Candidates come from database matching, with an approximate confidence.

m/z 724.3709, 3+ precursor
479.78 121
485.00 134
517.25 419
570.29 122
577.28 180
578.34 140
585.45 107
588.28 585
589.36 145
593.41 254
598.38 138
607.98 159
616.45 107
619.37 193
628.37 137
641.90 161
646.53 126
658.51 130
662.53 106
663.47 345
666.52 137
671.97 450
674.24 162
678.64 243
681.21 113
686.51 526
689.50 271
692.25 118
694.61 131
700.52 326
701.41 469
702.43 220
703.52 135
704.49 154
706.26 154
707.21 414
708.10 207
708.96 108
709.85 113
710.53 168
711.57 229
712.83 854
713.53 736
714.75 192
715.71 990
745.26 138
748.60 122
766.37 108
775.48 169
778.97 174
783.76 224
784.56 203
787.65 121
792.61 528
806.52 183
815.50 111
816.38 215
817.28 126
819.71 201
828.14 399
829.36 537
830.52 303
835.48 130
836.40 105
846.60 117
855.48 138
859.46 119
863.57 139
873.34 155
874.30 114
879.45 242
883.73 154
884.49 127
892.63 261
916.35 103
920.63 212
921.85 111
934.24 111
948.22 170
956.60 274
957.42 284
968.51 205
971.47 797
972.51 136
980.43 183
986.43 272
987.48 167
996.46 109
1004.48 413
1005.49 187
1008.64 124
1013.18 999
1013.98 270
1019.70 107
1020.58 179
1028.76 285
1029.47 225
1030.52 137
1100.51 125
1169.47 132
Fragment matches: {"y4": 517.25, "y5 +A": 588.28, "y6 +L": 701.41, "y7 +Q": 829.36, "y8 +Q": 957.42, "y10²⁺ +NN": 593.41, "b6": 745.26, "b7 +A": 816.38, "b8 +G": 873.34, "b9 +L": 986.43, "b10 +N": 1100.51, "b11²⁺ +N": 607.98, "b12²⁺ +Q": 671.97, "b14²⁺ +QL": 792.61, "b15²⁺ +A": 828.14, "b16²⁺ +E": 892.63, "b17²⁺ +Q": 956.60, "b18²⁺ +I": 1013.18, "y5 M+1": 589.36, "y6 M+1": 702.43, "b7 M+1": 817.28, "y7 M+1": 830.52, "b9 M+1": 987.48}
Ranked matches:
1. SMHELFAGLNNQQLAEQIK, confident, 99%
Modifications: none
Share of listed intensity explained: 32%
Precursor neutral mass: 2170.091 Da
Order not fixed by the main ion series: S1-F6

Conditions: The sample was sourced from Magallana gigas. Experimental condition: material: gill mitochondria; extract: phosphoprotein-enriched mitochondrial proteins. Digestion protease: trypsin. MS2 resolution: low (0.5 m/z tolerance).